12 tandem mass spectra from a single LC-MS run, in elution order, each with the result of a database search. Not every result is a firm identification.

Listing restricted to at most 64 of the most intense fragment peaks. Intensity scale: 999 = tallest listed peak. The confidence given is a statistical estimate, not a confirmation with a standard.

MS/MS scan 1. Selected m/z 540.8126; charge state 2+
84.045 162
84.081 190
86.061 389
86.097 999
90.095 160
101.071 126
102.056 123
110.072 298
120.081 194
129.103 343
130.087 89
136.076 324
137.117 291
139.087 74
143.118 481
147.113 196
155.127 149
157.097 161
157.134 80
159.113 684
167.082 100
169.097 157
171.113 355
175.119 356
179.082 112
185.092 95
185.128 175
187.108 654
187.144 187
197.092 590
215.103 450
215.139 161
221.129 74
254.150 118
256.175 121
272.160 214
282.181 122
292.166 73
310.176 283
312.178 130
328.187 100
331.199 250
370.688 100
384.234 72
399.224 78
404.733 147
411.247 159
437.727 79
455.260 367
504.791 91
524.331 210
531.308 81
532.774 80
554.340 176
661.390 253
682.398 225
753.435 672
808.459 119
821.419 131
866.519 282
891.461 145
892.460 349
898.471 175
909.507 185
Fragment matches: 86.097 -> L/I immonium | 110.072 -> H immonium | 120.081 -> F immonium | 143.118 -> a2 | 171.113 -> b2 | 175.119 -> y1 | 254.150 -> b3-H2O | 272.160 -> b3 | 312.178 -> y2 | 331.199 -> y5(2+) | 404.733 -> y6(2+) | 411.247 -> y3 | 455.260 -> y7(2+) | 504.791 -> y8(2+) | 524.331 -> y4 | 531.308 -> p-H2O(2+) | 661.390 -> y5 | 808.459 -> y6 | 909.507 -> y7
Best match: AVTFHLVHR selected as M+1 - firm, 99%
Share of listed intensity explained: 34% | Protein match: Protein LTV1 homolog (LTV1, Q7KN79)

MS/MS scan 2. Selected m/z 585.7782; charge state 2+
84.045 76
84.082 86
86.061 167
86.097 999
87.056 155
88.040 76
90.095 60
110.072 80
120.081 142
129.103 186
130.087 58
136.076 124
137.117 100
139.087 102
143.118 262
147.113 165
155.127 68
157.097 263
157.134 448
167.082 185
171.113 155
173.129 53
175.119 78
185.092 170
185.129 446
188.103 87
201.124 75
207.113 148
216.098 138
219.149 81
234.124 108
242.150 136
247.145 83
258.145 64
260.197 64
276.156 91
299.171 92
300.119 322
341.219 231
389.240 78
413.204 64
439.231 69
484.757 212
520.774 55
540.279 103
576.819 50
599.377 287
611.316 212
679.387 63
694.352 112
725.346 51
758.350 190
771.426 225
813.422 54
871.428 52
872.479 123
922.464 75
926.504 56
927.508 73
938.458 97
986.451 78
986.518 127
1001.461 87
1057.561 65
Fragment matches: 86.061 -> a1 | 86.097 -> L/I immonium | 88.040 -> D immonium | 136.076 -> Y immonium | 157.097 -> a2 | 167.082 -> b2-H2O | 175.119 -> y1 | 185.092 -> b2 | 300.119 -> b3 | 413.204 -> b4 | 439.231 -> y3 | 540.279 -> y4 | 611.316 -> y5 | 694.352 -> y6-CH4SO | 758.350 -> y6 | 871.428 -> y7 | 922.464 -> y8-CH4SO
Best match: (+42.01)-AADLM(+15.99)ATTYR - good, 85%
Share of listed intensity explained: 36% | Protein match: Multifunctional fusion protein (P5CDh1, Q8T3P0)

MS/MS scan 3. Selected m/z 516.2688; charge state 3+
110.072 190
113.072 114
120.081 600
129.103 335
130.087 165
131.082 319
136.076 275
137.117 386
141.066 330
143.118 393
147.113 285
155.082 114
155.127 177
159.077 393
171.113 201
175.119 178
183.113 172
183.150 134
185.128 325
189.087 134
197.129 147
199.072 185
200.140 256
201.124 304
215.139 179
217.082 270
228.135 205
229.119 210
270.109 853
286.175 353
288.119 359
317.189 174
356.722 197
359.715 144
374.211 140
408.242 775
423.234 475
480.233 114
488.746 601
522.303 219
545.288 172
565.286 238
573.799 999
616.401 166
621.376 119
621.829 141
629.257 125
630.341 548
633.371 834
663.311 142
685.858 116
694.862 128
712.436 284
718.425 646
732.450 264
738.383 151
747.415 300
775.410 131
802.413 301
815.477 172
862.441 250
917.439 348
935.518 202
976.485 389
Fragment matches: 110.072 -> H immonium | 131.082 -> a2 | 141.066 -> b2-H2O | 143.118 -> internal LG-CO | 159.077 -> b2 | 171.113 -> internal LG | 185.128 -> y1 | 189.087 -> internal SE-CO | 199.072 -> internal SE-H2O | 200.140 -> internal IN-CO | 217.082 -> internal SE | 228.135 -> internal IN | 270.109 -> b3-H2O | 286.175 -> y2 | 288.119 -> b3 | 317.189 -> y5(2+) | 374.211 -> y6(2+) | 423.234 -> y3 | 480.233 -> y8-NH3(2+) | 488.746 -> y8(2+) | 545.288 -> y9(2+) | 565.286 -> y10-NH3(2+) | 573.799 -> y10(2+) | 621.829 -> y11-NH3(2+) | 630.341 -> y11(2+) | 633.371 -> y5 | 685.858 -> y12-H2O(2+) | 694.862 -> y12(2+) | 738.383 -> y13(2+) | 747.415 -> y6 | 862.441 -> y7 | 976.485 -> y8
Best match: ASELGINDNPIHTR(+10.01) - firm, 99%
Share of listed intensity explained: 57% | Protein match: 60S ribosomal export protein NMD3 (Nmd3, Q9UB80)

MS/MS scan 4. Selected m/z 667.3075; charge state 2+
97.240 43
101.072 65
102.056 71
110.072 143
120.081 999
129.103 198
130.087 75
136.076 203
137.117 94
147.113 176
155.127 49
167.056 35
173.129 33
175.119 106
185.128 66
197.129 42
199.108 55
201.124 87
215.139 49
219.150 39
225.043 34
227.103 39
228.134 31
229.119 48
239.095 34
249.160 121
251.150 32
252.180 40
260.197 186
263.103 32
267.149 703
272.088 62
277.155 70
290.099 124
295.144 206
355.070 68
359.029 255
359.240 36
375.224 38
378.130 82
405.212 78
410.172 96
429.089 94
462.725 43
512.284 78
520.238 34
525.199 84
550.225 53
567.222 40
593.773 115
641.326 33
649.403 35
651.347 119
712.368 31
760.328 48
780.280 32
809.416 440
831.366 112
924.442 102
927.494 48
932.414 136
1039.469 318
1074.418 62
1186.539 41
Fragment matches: 110.072 -> H immonium | 120.081 -> F immonium | 129.103 -> y1-H2O | 130.087 -> y1-NH3 | 147.113 -> y1 | 201.124 -> internal DL-CO | 229.119 -> internal DL | 260.197 -> y2 | 263.103 -> internal FD | 267.149 -> a2 | 295.144 -> b2 | 375.224 -> y3 | 378.130 -> internal FDD | 405.212 -> y7(2+) | 410.172 -> b3 | 462.725 -> y8(2+) | 512.284 -> y4 | 520.238 -> y9(2+) | 525.199 -> b4 | 550.225 -> internal PAQ(+0.98)HD | 593.773 -> y10(2+) | 641.326 -> y5 | 712.368 -> y6 | 809.416 -> y7 | 924.442 -> y8 | 1039.469 -> y9 | 1074.418 -> b9 | 1186.539 -> y10
Best match: FFDDPAQ(+0.98)HDLK - firm, 99%
Share of listed intensity explained: 64% | Protein match: GH11341p (Rpn5, Q9V3Z4)

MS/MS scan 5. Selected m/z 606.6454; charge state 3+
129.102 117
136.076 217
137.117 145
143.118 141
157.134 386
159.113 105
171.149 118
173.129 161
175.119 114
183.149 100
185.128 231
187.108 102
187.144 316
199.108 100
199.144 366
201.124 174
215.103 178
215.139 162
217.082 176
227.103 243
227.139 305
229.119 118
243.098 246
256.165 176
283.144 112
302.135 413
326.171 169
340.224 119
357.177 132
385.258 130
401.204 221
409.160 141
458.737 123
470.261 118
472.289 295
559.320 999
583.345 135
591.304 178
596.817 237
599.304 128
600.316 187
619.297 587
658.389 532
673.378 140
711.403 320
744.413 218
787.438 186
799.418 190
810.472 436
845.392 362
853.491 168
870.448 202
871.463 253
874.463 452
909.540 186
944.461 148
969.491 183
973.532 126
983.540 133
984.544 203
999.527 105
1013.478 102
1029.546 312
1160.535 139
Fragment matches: 175.119 -> y1 | 326.171 -> internal PEV | 385.258 -> y3 | 409.160 -> b3 | 472.289 -> y4 | 559.320 -> y5 | 591.304 -> a5 | 600.316 -> y11(2+) | 619.297 -> b5 | 658.389 -> y6 | 787.438 -> y7 | 845.392 -> b7 | 874.463 -> y8 | 944.461 -> b8 | 973.532 -> y9 | 1013.478 -> b9-H2O | 1160.535 -> b10
Best match: ART(+79.97)PIPEVSEVSSPIR - good, 95%
Share of listed intensity explained: 35% | Protein match: Lamin-B receptor (LBR, Q8MLV1)

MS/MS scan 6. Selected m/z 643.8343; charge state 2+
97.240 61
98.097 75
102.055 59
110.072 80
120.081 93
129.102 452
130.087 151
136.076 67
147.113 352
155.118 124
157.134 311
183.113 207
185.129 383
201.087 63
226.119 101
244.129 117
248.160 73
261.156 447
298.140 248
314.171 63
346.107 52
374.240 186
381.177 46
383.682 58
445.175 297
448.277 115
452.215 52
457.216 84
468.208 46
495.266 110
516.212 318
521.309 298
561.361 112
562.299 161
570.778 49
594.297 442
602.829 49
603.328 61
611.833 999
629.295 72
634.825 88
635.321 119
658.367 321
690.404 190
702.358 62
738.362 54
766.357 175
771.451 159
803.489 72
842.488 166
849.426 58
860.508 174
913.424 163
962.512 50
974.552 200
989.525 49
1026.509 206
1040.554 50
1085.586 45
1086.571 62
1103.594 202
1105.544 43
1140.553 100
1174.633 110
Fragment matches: 98.097 -> a1 | 110.072 -> H immonium | 120.081 -> F immonium | 129.102 -> y1-H2O | 130.087 -> y1-NH3 | 147.113 -> y1 | 155.118 -> a2 | 157.134 -> internal AL-CO | 183.113 -> b2 | 185.129 -> internal AL | 244.129 -> y2-NH3 | 261.156 -> y2 | 298.140 -> b3 | 374.240 -> y3 | 381.177 -> b4-CH4SO | 383.682 -> b7(2+) | 445.175 -> b4 | 452.215 -> b5-CH4SO | 457.216 -> b8(2+) | 495.266 -> y8(2+) | 516.212 -> b5 | 521.309 -> y4 | 570.778 -> b10(2+) | 611.833 -> p-CH4SO(2+) | 629.295 -> b6 | 634.825 -> p-H2O(2+) | 635.321 -> p-NH3(2+) | 658.367 -> y5 | 702.358 -> b7-CH4SO | 738.362 -> a7 | 766.357 -> b7 | 771.451 -> y6 | 842.488 -> y7 | 849.426 -> b8-CH4SO | 913.424 -> b8 | 962.512 -> b9-CH4SO | 989.525 -> y8 | 1026.509 -> b9 | 1040.554 -> y9-CH4SO | 1140.553 -> b10
Best match: (+26.02)-VGDM(+15.99)ALHFLNK - tentative, 50%

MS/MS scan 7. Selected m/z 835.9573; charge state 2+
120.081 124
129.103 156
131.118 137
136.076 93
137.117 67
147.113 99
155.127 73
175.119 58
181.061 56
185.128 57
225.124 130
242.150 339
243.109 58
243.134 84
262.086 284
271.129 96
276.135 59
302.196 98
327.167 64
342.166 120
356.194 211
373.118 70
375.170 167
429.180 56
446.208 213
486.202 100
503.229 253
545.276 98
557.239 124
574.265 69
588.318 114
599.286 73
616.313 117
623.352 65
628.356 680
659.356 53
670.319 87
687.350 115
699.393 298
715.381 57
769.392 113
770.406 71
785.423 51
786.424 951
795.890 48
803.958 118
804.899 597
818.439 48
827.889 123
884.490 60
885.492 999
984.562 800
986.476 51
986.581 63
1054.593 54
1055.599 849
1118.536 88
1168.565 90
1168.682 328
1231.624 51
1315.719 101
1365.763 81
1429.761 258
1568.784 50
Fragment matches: 120.081 -> F immonium | 137.117 -> y1-H2O | 155.127 -> y1 | 185.128 -> internal LA | 225.124 -> b2-NH3 | 242.150 -> b2 | 243.109 -> internal QN | 262.086 -> internal NM(+15.99) | 276.135 -> internal QF | 302.196 -> y2 | 327.167 -> internal PTQ | 356.194 -> b3 | 375.170 -> internal NM(+15.99)L | 446.208 -> internal NM(+15.99)LA | 486.202 -> b4-NH3 | 503.229 -> b4 | 588.318 -> a5 | 599.286 -> b5-NH3 | 616.313 -> b5 | 623.352 -> b6-CH4SO | 628.356 -> y5 | 659.356 -> a6 | 670.319 -> b6-NH3 | 687.350 -> b6 | 699.393 -> y6 | 715.381 -> y13(2+) | 769.392 -> b7-NH3 | 770.406 -> y14-H2O(2+) | 786.424 -> b7 | 803.958 -> p-CH4SO(2+) | 885.492 -> b8 | 984.562 -> y9 | 1055.599 -> y10 | 1168.682 -> y11 | 1315.719 -> y12 | 1365.763 -> y13-CH4SO | 1429.761 -> y13
Best match: LQNM(+15.99)LAVVSAPTQFK(+8.01) - firm, 99%
Share of listed intensity explained: 76%

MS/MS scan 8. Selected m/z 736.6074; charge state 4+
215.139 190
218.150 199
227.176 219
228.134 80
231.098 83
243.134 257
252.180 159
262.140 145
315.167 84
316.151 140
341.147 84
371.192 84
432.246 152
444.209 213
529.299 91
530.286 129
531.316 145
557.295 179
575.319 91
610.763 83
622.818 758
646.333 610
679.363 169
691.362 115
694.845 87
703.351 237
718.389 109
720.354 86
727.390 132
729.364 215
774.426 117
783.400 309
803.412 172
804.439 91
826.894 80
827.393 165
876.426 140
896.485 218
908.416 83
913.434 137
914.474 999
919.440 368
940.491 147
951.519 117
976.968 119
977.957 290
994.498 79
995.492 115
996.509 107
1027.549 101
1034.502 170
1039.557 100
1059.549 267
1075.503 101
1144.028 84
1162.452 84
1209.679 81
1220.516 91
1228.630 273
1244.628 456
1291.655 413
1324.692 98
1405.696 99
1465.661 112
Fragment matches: 218.150 -> y2 | 315.167 -> y3-H2O | 316.151 -> b3 | 341.147 -> internal PNE | 371.192 -> internal ELQ | 444.209 -> internal NESL | 529.299 -> a5 | 557.295 -> b5 | 646.333 -> y11(2+) | 691.362 -> y6 | 694.845 -> y12-NH3(2+) | 703.351 -> y12(2+) | 803.412 -> y14(2+) | 876.426 -> y23(3+) | 919.440 -> y24(3+) | 951.519 -> y8 | 1075.503 -> y19(2+) | 1144.028 -> y20(2+) | 1291.655 -> y11 | 1405.696 -> y12
Best match: SVELQVHDADNESLNPNEFLTEKDAK selected as M+1 - good, 90%
Share of listed intensity explained: 31% | Protein match: Misexpression suppressor of ras 6, isoform B (MESR6, M9PI97)

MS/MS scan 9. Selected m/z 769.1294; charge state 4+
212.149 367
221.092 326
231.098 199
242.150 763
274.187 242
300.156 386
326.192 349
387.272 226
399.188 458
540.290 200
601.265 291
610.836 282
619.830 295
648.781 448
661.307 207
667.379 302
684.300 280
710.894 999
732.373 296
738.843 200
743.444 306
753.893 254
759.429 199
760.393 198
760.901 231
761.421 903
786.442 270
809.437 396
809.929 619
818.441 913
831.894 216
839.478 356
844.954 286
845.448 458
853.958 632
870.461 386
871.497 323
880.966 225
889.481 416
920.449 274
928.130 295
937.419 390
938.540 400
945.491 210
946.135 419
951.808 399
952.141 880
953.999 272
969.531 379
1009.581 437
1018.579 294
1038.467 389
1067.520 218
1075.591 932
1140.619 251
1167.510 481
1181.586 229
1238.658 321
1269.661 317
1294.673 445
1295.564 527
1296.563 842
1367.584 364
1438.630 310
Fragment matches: 212.149 -> y2 | 221.092 -> b2 | 231.098 -> internal ET | 326.192 -> y3 | 610.836 -> y11(2+) | 648.781 -> b11(2+) | 661.307 -> b6 | 667.379 -> y12(2+) | 684.300 -> b12(2+) | 710.894 -> y13(2+) | 761.421 -> y14(2+) | 786.442 -> y15-CH4SO(2+) | 809.437 -> y15-H2O(2+) | 809.929 -> y15-NH3(2+) | 818.441 -> y15(2+) | 844.954 -> y16-H2O(2+) | 845.448 -> y16-NH3(2+) | 853.958 -> y16(2+) | 870.461 -> y8 | 880.966 -> y17-NH3(2+) | 889.481 -> y17(2+) | 937.419 -> b8 | 945.491 -> y18-NH3(2+) | 951.808 -> y26(3+) | 952.141 -> y26(3+) isotope | 953.999 -> y18(2+) | 969.531 -> y9 | 1038.467 -> b9 | 1167.510 -> b10 | 1296.563 -> b11 | 1367.584 -> b12 | 1438.630 -> b13
Best match: GYGFVHFETEEAANTSIDK(+8.01)VNGM(+15.99)LLNGK(+8.01) - firm, 99%
Share of listed intensity explained: 57% | Protein match: Polyadenylate-binding protein (pAbp, P21187)

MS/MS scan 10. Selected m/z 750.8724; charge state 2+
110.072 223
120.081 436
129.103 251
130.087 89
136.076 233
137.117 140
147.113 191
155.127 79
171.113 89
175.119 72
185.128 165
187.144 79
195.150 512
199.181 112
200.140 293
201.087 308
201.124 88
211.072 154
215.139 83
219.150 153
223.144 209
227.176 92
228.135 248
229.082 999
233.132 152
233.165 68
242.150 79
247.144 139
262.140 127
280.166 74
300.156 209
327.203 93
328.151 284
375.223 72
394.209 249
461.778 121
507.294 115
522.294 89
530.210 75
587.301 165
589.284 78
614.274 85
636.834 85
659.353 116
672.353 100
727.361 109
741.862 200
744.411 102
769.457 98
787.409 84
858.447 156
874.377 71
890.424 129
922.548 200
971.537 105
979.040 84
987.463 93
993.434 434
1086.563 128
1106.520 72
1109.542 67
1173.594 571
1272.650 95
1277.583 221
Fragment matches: 110.072 -> H immonium | 120.081 -> F immonium | 129.103 -> y1-H2O | 130.087 -> y1-NH3 | 147.113 -> y1 | 171.113 -> internal AV | 185.128 -> internal LA | 201.087 -> a2 | 211.072 -> b2-H2O | 229.082 -> b2 | 262.140 -> y2 | 300.156 -> a3 | 328.151 -> b3 | 375.223 -> y3 | 394.209 -> y6(2+) | 522.294 -> y4 | 530.210 -> b5 | 587.301 -> y10(2+) | 636.834 -> y11(2+) | 659.353 -> y5 | 672.353 -> y12(2+) | 741.862 -> p-H2O(2+) | 787.409 -> y6 | 858.447 -> y7 | 971.537 -> y8 | 1086.563 -> y9 | 1173.594 -> y10 | 1272.650 -> y11
Best match: (+42.01)-DAVSDLAQHFLDK - fair, 80%

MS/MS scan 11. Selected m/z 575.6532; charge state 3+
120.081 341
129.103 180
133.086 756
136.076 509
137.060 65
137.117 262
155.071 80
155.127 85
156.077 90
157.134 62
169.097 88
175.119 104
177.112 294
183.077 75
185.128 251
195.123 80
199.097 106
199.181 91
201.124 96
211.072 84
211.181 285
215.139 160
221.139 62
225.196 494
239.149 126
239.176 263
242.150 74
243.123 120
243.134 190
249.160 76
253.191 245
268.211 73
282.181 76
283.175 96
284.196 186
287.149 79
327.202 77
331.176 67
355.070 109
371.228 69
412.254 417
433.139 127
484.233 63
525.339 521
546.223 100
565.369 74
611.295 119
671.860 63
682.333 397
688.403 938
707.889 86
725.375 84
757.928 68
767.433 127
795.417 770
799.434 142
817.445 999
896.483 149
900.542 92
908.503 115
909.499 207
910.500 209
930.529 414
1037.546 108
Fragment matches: 136.076 -> Y immonium | 185.128 -> y1 | 215.139 -> internal IE-CO | 242.150 -> internal LQ | 243.134 -> internal IE | 284.196 -> y2 | 412.254 -> y3 | 433.139 -> internal DMDA | 525.339 -> y4 | 611.295 -> b5 | 671.860 -> y11-H2O(2+) | 682.333 -> b6 | 688.403 -> y5 | 795.417 -> b7 | 799.434 -> y6-H2O | 817.445 -> y6 | 908.503 -> b8 | 930.529 -> y7 | 1037.546 -> b9
Best match: LK(+8.01)DMDAIIEYLQVR(+10.01) - firm, 99%
Share of listed intensity explained: 50% | Protein match: Related to the N terminus of tre oncogene, isoform A (RN-tre, A1Z9K4)

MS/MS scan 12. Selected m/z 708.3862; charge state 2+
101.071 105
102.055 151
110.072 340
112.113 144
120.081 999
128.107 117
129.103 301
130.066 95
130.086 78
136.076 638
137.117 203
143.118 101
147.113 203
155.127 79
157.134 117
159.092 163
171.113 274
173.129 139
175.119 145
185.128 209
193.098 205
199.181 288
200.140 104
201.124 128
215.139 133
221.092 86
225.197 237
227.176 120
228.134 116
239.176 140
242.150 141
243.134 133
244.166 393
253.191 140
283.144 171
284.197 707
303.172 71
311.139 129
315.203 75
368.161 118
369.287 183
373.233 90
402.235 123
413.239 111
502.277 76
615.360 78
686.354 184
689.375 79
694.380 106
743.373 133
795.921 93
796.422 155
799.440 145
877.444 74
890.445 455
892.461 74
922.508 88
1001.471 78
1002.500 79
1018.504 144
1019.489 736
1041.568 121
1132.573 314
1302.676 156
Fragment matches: 120.081 -> F immonium | 129.103 -> y1-H2O | 130.086 -> y1-NH3 | 143.118 -> a2 | 147.113 -> y1 | 171.113 -> b2 | 244.166 -> y2 | 284.197 -> b3 | 315.203 -> y3 | 402.235 -> y4 | 413.239 -> internal GLIQ(+0.98) | 743.373 -> y6 | 890.445 -> y7 | 1001.471 -> y8-H2O | 1019.489 -> y8 | 1132.573 -> y9 | 1302.676 -> y11
Best match: IGLIQ(+0.98)FC(+125.05)ISAPK - firm, 98%
Share of listed intensity explained: 43% | Protein match: T-complex protein 1 subunit delta (CCT4, Q9VK69)

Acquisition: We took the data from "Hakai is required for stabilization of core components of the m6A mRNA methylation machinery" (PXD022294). Organism: Drosophila melanogaster. The sample: strain: S2R+; material: cells; silac mix: Hakai knockdown (heavy) vs lacZ control knockdown (light), forward. Cleaved with trypsin. Peptides were fragmented with HCD and the spectra were recorded on Q Exactive Plus.